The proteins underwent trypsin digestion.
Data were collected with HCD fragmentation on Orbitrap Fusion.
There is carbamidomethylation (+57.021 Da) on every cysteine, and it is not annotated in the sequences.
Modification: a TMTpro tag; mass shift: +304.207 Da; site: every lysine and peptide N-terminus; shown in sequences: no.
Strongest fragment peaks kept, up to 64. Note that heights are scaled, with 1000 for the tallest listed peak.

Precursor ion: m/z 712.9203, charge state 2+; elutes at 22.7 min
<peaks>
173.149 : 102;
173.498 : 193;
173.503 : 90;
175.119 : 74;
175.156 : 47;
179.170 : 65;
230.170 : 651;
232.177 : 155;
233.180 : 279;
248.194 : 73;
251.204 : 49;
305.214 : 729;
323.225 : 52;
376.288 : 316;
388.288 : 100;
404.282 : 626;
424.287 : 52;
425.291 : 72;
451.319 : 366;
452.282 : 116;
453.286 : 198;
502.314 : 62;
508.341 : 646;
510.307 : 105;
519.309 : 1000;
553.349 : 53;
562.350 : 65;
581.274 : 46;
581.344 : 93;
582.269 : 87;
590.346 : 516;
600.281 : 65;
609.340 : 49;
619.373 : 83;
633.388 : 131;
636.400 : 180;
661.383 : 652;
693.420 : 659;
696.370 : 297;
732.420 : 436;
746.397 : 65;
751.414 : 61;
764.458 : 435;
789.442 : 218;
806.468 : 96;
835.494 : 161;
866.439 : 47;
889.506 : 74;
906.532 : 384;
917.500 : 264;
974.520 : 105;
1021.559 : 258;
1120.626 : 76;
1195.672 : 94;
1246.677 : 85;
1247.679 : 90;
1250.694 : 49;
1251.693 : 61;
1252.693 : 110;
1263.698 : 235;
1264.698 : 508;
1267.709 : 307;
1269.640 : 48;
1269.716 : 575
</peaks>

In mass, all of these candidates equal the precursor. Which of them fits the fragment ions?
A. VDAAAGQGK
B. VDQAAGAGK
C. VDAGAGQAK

(A)

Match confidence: 99%
Identified fragments: y1 (451.319), y2 (508.341), y3 (636.400), y4 (693.420), y5 (764.458), y6 (835.494), y7 (906.532), y8 (1021.559), b1 (404.282), b2 (519.309), b3 (590.346), b4 (661.383), b5 (732.420), b6 (789.442), b7 (917.500), b8 (974.520), y3-NH3 (619.373), y7-NH3 (889.506), a1 (376.288), a3 (562.350), a4 (633.388), tag ion (305.214)